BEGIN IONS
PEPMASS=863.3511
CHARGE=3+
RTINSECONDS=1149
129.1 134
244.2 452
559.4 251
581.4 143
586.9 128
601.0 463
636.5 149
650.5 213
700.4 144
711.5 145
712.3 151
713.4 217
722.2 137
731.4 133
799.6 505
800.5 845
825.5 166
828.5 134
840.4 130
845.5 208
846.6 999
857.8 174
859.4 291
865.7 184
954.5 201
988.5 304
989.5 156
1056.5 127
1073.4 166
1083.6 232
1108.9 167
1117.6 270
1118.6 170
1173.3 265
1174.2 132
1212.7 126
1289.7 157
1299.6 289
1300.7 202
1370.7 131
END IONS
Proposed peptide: EGREEEEEETASEEEDEHAEPK, confident
Formula: C102H154N28O51 | Theoretical neutral mass: 2587.0318 Da | Precursor error: -0.1 ppm | Matched intensity: 66% | From protein: Hyaluronan/mRNA-binding protein domain-containing protein (TGME49_321680, S8FEP1) | Taxon: Toxoplasma gondii | Measured neutral mass: 2587.031 Da
Peak assignments: 244.2 -> y_2; 559.4 -> b_9^2+; 581.4 -> y_5; 601.0 -> b_10-H2O^2+; 636.5 -> b_11-H2O^2+; 650.5 -> y_11^2+; 712.3 -> b_6-H2O; 713.4 -> b_6-NH3; 800.5 -> y_14^2+; 825.5 -> y_7; 857.8 -> prec-H2O^3+; 859.4 -> b_7; 865.7 -> y_15^2+; 954.5 -> y_8; 988.5 -> b_8; 989.5 -> b_8 iso1; 1083.6 -> y_9; 1108.9 -> b_19^2+; 1117.6 -> b_9; 1118.6 -> b_9 iso1; 1173.3 -> b_20^2+; 1212.7 -> y_10; 1289.7 -> b_11; 1299.6 -> y_11; 1300.7 -> y_11 iso1; 1370.7 -> y_12

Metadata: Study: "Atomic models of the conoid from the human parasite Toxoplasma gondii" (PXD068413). Source organism: Toxoplasma gondii. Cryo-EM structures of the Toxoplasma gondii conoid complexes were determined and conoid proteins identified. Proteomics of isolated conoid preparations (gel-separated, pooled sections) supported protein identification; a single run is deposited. Enzymatic digestion was performed using trypsin. The spectra were recorded on Orbitrap Eclipse. Low-resolution MS/MS; allow 0.5 m/z on fragment masses.